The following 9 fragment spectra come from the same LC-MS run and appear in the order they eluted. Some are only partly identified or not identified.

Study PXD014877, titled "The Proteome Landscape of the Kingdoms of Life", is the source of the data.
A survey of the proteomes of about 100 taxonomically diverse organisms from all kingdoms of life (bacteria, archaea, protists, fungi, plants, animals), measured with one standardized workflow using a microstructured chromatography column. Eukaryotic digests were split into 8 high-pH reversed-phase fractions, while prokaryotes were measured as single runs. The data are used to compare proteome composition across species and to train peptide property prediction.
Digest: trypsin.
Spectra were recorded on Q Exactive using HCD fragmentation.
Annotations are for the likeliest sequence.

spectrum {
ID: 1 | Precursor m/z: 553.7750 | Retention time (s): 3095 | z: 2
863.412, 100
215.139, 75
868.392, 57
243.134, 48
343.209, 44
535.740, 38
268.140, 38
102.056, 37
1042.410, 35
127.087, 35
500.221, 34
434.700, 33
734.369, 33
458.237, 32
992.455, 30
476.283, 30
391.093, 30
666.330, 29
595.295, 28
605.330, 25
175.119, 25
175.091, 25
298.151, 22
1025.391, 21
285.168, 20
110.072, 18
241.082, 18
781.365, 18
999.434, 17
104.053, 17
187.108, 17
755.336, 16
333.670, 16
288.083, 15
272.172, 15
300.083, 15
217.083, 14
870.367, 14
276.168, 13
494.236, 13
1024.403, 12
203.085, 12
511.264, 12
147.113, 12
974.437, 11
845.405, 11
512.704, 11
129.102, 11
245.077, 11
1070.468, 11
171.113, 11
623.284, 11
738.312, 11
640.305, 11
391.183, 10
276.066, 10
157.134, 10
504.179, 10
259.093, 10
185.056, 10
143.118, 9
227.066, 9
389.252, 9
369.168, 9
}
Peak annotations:
mz,ion
102.056,imm. E
175.119,y1
215.139,a2
243.134,b2
276.168,y2
389.252,y3
476.283,y4
605.330,y5
734.369,y6
845.405,y7-H2O
863.412,y7
974.437,y8-H2O
992.455,y8
Assignment: LEEEESLTR with an M+1 precursor
Confidence: 0.99
Other contenders: -
Protein: Leucine zipper protein 1 (LUZP1, A0A8V0YPS1) | Location: 95-103

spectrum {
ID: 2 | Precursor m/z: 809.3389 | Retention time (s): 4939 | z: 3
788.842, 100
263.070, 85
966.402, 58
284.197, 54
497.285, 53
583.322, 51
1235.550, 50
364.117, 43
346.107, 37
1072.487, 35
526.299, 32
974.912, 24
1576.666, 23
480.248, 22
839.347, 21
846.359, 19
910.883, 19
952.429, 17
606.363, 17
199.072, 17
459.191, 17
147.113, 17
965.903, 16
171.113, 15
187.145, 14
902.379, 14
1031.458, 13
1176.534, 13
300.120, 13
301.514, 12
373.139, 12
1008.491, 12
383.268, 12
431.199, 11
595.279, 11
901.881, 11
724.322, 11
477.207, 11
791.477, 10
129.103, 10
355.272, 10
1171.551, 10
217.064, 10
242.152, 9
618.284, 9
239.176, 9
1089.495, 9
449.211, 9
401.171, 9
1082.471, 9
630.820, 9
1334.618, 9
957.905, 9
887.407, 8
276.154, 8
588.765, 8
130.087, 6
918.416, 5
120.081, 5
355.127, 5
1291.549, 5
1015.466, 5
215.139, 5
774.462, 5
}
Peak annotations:
mz,ion
120.081,imm. F
129.103,y1-H2O
130.087,y1-NH3
147.113,y1
187.145,TI-CO internal
199.072,b2-CH4SO
215.139,TI internal
242.152,IQ internal
263.070,b2
276.154,y2
300.120,b3-CH4SO
346.107,b3-H2O
355.127,QED-H2O internal
364.117,b3
373.139,QED internal
401.171,DPST internal
449.211,a4
459.191,b4-H2O
477.207,b4
480.248,y4
588.765,y10++
595.279,y5
724.322,y6
788.842,y14++
839.347,y7
846.359,y15++
901.881,y16-H2O++
902.379,y16-NH3++
910.883,y16++
952.429,y8
965.903,y17-H2O++
966.402,y17-NH3++
974.912,y17++
1031.458,y18++
1089.495,y9
1176.534,y10
1291.549,y11
1576.666,y14
Assignment: M(+15.99)DTIQEDPSTDSHIDEDGFEK with an M+1 precursor
Confidence: 0.99
Other contenders: -

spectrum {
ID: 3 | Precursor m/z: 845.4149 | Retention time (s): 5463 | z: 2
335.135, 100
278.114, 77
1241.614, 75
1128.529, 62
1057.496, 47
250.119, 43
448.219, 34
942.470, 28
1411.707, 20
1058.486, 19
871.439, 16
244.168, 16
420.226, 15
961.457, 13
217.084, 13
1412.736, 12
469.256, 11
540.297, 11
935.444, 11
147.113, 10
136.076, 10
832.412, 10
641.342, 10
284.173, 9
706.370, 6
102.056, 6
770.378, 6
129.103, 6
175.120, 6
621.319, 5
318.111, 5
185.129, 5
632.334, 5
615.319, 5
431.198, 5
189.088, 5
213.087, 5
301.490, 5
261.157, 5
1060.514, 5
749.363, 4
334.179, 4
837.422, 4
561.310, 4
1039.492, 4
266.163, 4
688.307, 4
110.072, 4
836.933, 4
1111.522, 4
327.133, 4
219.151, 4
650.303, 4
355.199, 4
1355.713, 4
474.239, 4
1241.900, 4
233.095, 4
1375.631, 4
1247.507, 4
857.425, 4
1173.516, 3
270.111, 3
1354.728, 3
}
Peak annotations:
mz,ion
102.056,imm. E
110.072,imm. H
129.103,y1-H2O
136.076,imm. Y
147.113,y1
185.129,LA internal
250.119,a2
266.163,y2-H2O
278.114,b2
284.173,y2
318.111,b3-NH3
334.179,YGI internal
335.135,b3
420.226,a4
431.198,b4-NH3
448.219,b4
469.256,y4
540.297,y5
561.310,b5
615.319,b6-NH3
621.319,y12++
632.334,b6
641.342,y6
706.370,y14++
770.378,y7
871.439,y8
942.470,y9
1039.492,y10-H2O
1057.496,y10
1111.522,y11-NH3
1128.529,y11
1241.614,y12
1411.707,y14
Assignment: NYGILADATETAGQHK with an M+1 precursor
Confidence: 0.99
Other contenders: -
Protein: Apoptosis inhibitor 5 (API5, Q5ZMW3) | Location: 10-25

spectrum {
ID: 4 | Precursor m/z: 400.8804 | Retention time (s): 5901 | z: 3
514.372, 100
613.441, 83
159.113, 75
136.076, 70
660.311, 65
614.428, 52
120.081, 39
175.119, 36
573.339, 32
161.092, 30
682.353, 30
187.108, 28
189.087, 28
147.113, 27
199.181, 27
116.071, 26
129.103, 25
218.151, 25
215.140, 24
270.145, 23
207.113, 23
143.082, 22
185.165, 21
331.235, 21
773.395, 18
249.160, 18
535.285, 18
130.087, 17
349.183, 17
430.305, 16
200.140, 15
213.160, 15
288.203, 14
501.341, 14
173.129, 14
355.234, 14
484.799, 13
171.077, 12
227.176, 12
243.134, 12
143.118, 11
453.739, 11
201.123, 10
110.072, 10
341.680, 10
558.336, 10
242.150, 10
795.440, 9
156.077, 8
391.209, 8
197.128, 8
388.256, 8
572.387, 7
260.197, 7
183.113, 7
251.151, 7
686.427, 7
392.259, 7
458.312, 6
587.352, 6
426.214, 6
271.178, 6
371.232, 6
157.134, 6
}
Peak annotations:
mz,ion
120.081,imm. F
136.076,imm. Y
175.119,y1
249.160,a2
341.680,y5++
349.183,y3
453.739,y7-H2O++
535.285,y4
682.353,y5
795.440,y6
Assignment: YIEIFK(+58.01)SSR
Confidence: 0.75
Other contenders: -

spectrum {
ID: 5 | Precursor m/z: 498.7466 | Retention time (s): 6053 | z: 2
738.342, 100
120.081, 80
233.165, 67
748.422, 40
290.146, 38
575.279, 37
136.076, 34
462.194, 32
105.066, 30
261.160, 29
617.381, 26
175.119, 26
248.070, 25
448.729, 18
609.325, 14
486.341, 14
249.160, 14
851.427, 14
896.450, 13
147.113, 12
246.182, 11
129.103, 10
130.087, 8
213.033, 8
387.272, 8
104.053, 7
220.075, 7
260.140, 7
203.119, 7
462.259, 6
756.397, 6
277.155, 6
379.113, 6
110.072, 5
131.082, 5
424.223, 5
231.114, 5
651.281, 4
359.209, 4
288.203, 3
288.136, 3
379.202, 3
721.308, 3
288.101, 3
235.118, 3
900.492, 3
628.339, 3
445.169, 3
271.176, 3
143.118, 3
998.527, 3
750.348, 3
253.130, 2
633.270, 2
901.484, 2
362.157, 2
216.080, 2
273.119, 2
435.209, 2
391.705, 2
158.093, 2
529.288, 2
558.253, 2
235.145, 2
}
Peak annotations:
mz,ion
104.053,imm. M
158.093,y1-NH3
175.119,y1
220.075,a2
248.070,b2
271.176,y2-NH3
288.203,y2
379.113,b3
387.272,y3
486.341,y4
617.381,y5
748.422,y6
Assignment: SC(+57.02)MMVVLR with an M+1 precursor
Confidence: 0.99
Other contenders: -
Protein: Nuclear RNA export factor 1 (NXF1, A0A8V0X1Y3) | Location: 371-378

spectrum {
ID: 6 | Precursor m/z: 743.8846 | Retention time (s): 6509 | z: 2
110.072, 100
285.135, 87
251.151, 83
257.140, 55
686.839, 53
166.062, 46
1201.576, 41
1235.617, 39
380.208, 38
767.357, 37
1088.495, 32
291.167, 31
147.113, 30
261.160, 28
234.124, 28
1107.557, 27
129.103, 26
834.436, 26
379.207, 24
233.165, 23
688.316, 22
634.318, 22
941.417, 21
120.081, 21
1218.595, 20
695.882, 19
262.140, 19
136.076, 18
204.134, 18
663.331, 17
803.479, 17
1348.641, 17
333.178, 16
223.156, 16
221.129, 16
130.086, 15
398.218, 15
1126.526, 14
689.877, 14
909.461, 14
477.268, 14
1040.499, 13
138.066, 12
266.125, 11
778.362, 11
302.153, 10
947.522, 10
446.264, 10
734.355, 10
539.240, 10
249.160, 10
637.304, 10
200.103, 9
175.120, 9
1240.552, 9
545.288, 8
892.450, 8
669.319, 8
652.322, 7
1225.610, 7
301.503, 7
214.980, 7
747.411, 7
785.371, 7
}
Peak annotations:
mz,ion
110.072,imm. H
129.103,y1-H2O
130.086,y1-NH3
147.113,y1
223.156,a2
251.151,b2
262.140,y2
302.153,IGM internal
333.178,y3
379.207,b3
446.264,y4
539.240,b4
634.318,y6
652.322,b5
686.839,y12++
747.411,y7
834.436,y8
892.450,b8-NH3
909.461,b8
947.522,y9
1040.499,b9
1107.557,y10
1218.595,y11-NH3
1235.617,y11
Assignment: IHQC(+57.02)ISIGMLADK with an M+1 precursor
Confidence: 0.99
Other contenders: -

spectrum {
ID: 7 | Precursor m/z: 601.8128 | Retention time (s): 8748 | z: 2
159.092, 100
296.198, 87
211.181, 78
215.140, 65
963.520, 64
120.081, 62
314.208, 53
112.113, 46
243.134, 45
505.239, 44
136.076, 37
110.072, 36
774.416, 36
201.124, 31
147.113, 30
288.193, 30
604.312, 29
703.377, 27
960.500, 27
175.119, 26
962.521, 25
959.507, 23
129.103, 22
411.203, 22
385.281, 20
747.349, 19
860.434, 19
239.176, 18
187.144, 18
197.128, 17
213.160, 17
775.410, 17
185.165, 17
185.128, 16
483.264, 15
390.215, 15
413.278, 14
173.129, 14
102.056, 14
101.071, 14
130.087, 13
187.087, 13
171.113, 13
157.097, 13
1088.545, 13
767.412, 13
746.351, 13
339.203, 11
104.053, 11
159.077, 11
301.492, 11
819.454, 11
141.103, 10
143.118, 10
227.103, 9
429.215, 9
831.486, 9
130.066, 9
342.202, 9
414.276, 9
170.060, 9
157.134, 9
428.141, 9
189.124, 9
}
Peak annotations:
mz,ion
102.056,a1
129.103,y1-H2O
130.087,y1-NH3
147.113,y1
159.092,imm. W
215.140,a2
243.134,b2
390.215,y3
411.203,b3-H2O
429.215,b3
505.239,y4
604.312,y5
703.377,y6
774.416,y7
960.500,y8
Assignment: ELWAVVN(+0.98)GWK
Confidence: 0.99
Other contenders: -

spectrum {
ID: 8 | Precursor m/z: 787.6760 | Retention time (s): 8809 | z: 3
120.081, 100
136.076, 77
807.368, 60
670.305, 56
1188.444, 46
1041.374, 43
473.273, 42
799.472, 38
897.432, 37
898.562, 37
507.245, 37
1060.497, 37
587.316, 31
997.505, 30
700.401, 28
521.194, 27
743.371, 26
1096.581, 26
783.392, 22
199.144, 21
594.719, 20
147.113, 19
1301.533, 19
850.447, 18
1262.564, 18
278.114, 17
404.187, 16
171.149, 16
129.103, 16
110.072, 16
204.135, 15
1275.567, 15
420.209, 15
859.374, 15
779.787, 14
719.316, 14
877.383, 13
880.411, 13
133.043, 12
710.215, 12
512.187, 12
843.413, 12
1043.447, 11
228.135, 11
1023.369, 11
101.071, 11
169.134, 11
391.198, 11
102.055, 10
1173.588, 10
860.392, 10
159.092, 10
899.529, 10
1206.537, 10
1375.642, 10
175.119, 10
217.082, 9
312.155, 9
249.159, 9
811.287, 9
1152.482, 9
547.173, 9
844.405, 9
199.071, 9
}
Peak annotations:
mz,ion
102.055,imm. E
110.072,imm. H
120.081,imm. F
129.103,y1-H2O
136.076,imm. Y
147.113,y1
199.071,SE-H2O internal
204.135,y2
217.082,SE internal
228.135,NL internal
278.114,YN internal
391.198,LYN internal
420.209,y4
507.245,y5
512.187,b8-H2O++
521.194,b8++
547.173,b4
594.719,b9++
670.305,y6
783.392,y7
811.287,b6
880.411,y8-NH3
897.432,y8
1023.369,b8-H2O
1041.374,b8
1060.497,y9
1173.588,y10
1188.444,b9
1301.533,b10
Assignment: C(+39.99)HEHYTTEFLYNLYSSEGK
Confidence: 0.70
Other contenders: -

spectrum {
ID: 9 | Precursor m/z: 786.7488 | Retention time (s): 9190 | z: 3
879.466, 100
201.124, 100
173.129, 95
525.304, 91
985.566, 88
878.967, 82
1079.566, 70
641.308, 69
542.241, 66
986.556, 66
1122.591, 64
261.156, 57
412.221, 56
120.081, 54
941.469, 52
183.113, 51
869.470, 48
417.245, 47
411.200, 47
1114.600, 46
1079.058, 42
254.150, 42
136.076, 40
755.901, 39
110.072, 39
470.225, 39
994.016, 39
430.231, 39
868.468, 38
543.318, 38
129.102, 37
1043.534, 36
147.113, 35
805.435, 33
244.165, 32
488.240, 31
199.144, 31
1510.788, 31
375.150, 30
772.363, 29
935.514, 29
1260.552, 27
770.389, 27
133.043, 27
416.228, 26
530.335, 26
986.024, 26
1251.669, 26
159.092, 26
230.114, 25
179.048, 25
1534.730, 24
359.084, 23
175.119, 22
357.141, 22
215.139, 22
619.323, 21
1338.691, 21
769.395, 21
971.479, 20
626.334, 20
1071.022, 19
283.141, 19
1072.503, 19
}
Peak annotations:
mz,ion
110.072,imm. H
120.081,imm. F
129.102,y1-H2O
147.113,y1
173.129,a2
183.113,b2-H2O
201.124,b2
215.139,TI internal
244.165,a3
254.150,b3-H2O
261.156,y2
375.150,SADT internal
417.245,y4
470.225,b5-H2O
488.240,b5
530.335,y5
626.334,y12++
755.901,y15++
805.435,y16++
878.967,y17++
879.466,y17++ 13C
935.514,y18++
985.566,y10
986.024,y19++
1043.534,y20++
1079.058,y21++
1079.566,y21++ 13C
1114.600,y11
1122.591,y22++
1251.669,y12
1338.691,y13
1510.788,y15
Assignment: ISADTIFVTASHEPTSGIIGVNK with an M+1 precursor
Confidence: 0.99
Other contenders: -
Protein: Clathrin heavy chain (CLTCL1, A0A8V1A986) | Location: 298-320